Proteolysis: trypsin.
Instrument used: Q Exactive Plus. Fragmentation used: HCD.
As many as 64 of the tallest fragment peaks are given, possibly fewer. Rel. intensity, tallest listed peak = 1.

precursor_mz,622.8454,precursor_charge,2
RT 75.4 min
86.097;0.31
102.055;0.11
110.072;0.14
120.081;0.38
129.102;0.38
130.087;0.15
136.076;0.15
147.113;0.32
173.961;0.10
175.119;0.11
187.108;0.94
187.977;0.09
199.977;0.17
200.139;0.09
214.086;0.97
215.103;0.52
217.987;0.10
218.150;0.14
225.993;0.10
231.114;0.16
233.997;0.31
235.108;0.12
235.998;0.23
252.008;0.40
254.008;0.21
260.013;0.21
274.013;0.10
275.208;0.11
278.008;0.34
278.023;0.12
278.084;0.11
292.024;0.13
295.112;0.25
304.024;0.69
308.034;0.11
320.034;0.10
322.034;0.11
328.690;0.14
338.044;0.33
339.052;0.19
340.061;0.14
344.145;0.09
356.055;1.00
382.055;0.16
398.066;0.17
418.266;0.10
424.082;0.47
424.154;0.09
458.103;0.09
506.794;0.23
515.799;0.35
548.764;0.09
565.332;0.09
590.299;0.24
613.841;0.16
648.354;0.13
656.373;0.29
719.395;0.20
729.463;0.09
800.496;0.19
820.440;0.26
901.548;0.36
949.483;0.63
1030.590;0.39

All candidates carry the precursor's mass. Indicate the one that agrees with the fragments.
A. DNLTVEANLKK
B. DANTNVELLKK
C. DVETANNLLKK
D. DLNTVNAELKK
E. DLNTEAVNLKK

Choose C, DVETANNLLKK.

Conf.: 0.99
Assigned peaks:
86.097,immonium L/I
102.055,immonium E
129.102,y1-H2O
130.087,y1-NH3
147.113,y1
187.108,a2
215.103,b2
275.208,y2
344.145,b3
506.794,y9-H2O^2
515.799,y9^2
565.332,y10^2
613.841,precursor-H2O^2
729.463,y6
800.496,y7
901.548,y8
1030.590,y9